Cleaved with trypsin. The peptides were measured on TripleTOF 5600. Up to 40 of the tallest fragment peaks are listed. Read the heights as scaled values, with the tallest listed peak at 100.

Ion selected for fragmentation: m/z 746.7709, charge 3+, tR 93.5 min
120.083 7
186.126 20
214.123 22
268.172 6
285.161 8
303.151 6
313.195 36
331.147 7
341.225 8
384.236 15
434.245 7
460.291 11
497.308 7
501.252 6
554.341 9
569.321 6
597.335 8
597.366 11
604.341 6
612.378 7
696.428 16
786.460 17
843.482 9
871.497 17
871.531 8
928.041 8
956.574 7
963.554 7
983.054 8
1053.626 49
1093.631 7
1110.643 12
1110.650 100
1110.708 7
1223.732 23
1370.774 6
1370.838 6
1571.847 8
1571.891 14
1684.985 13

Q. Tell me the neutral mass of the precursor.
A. First m/z − 1.00728, then × 3: 2237.291 Da.

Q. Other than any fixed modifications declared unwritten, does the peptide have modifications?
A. Negative.

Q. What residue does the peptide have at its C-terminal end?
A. Residue: arginine (R).

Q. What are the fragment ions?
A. {"460.29": "y4", "597.34": "y5", "696.43": "y6", "843.48": "y7", "956.57": "y8", "1053.63": "y9", "1110.64": "y10", "1223.73": "y11", "612.38": "y11++", "1370.77": "y12", "1571.89": "y15", "1684.99": "y16", "871.50": "y17++", "928.04": "y18++", "963.55": "y19++", "214.12": "b2", "313.20": "b3", "497.31": "b5", "554.34": "b6", "1093.63": "y10-NH3", "186.13": "a2", "120.08": "immonium F"}

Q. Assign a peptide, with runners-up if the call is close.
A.
- NVVAIGIGGSFLGPLFVHTALR (99%)

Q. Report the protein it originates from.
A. Glucose-6-phosphate isomerase (CHLRE_03g175400v5, A8IE23), residues 216 to 237.